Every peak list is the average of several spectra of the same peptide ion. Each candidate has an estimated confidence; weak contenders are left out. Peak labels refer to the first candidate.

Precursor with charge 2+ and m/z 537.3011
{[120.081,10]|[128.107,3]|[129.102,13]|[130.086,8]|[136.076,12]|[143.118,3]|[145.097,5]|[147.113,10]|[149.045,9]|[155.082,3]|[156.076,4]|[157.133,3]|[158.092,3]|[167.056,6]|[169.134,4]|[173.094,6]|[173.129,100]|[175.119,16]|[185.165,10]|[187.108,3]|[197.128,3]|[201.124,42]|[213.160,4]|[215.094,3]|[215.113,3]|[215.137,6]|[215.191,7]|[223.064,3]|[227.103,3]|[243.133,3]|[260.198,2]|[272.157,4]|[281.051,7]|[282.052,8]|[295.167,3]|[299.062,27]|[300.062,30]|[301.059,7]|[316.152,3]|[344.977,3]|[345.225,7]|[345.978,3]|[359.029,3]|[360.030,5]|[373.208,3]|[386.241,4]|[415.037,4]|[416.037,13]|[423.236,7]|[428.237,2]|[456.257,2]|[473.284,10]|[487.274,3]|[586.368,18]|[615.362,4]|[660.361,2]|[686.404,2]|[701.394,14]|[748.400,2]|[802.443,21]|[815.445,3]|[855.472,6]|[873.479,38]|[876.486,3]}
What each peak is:
  173.129 a2+
  201.124 b2+
  873.479 y8+
  802.443 y7+
  586.368 y5+
  175.119 y1+
  701.394 y6+
  473.284 y4+
  345.225 y3+
  855.472 y8-H2O+
  173.094 internal AT
  145.097 internal AT-CO
  373.208 b4+
  155.082 internal AT-H2O
  158.092 y1-NH3+
  428.237 y8-H2O++
  456.257 y4-NH3+
Sequence: SLATDIQGLR
Confidence: 0.99
Formula: C45H80N14O16 | Intensity explained: 51% | Residues the ladder does not order: S1-L2, G8-L9

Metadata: Sampled organism(s): Escherichia coli. Tandem mass spectra were obtained by HCD.